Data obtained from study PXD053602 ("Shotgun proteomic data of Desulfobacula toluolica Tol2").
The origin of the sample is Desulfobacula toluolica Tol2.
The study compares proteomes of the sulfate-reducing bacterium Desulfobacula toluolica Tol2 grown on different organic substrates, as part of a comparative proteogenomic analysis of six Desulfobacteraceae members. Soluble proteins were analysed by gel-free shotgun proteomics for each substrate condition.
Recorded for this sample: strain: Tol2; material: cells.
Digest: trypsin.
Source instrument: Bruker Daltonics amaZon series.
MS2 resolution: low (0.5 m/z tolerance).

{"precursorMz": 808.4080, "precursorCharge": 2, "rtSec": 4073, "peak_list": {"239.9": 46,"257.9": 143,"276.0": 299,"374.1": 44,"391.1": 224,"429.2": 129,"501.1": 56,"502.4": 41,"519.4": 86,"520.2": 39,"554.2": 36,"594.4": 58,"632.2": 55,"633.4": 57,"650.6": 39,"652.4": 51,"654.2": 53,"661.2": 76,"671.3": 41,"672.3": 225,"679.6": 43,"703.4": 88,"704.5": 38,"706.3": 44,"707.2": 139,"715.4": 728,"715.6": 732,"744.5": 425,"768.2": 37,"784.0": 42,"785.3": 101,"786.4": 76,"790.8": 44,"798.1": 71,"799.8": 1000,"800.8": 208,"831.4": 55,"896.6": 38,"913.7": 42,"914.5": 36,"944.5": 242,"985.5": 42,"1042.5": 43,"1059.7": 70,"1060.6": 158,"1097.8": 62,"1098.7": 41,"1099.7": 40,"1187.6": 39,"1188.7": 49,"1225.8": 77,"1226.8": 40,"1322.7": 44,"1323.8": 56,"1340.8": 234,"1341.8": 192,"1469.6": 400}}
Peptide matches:
1. ADLEKDIQALKDEK - 99%
Modifications: none
Molecular formula: C69H118N18O26
Calculated mass: 1614.8465 Da
Error: -27.8 ppm
Intensity explained: 64%
Measured neutral mass: 1614.801 Da
Annotated peaks:
257.9: y2-H2O
276.0: y2
374.1: y3-NH3
391.1: y3
429.2: b4
501.1: y4-H2O
519.4: y4
520.2: y4 isotope
594.4: y10²⁺
632.2: y5
654.2: b6-H2O
672.3: b6
703.4: y6
704.5: y6 isotope
715.6: y12²⁺
785.3: b7
799.8: p-H2O²⁺
831.4: y7
896.6: b8-NH3
944.5: y8
1042.5: y9-NH3
1059.7: y9
1187.6: y10
1225.8: b11
1226.8: b11 isotope
1322.7: b12-H2O
1323.8: b12-NH3
1340.8: b12
1341.8: b12 isotope
1469.6: b13